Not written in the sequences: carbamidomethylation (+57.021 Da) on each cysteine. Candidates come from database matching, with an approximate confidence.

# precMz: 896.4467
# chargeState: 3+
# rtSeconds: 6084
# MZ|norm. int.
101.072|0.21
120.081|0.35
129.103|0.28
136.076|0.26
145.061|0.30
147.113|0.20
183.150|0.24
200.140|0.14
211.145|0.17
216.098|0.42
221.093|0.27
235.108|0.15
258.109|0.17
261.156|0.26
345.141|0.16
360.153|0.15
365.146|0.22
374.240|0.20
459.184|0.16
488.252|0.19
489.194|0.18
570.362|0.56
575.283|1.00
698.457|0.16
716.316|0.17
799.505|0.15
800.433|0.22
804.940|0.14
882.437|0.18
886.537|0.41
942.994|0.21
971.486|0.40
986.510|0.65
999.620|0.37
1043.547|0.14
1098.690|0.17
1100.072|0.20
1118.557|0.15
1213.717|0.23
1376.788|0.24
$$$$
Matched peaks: Q immonium 101.072, F immonium 120.081, y1-H2O 129.103, Y immonium 136.076, b1 145.061, y1 147.113, internal SQ 216.098, internal SF 235.108, internal QE 258.109, y2 261.156, internal SQE 345.141, b3 360.153, y3 374.240, internal SQEN 459.184, b4 489.194, y5 570.362, y6 698.457, b6 716.316, y7 799.505, y14^2+ 804.940, y8 886.537, y16^2+ 942.994, y17^2+ 986.510, y9 999.620, y10 1098.690, y19^2+ 1100.072, y11 1213.717, y12 1376.788
ID: (+43.01)-TSQENISFETMYDVLSTKPVLNK
Est. probability: 0.99
Other candidates: none in contention
Theoretical neutral mass: 2686.3160 Da; From protein: Acid ceramidase (ASAH1, Q13510); Protein's organism: Homo sapiens; Stretches of unproven order: S2-Q3, N5-I6, F8-E9, T10-M11, P19-V20

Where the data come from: Taxon: Homo sapiens. Sample conditions: material: bladder tissue; method: LC-MS/MS, Q Exactive HF. Digestion was done with trypsin. Fragmentation used: HCD.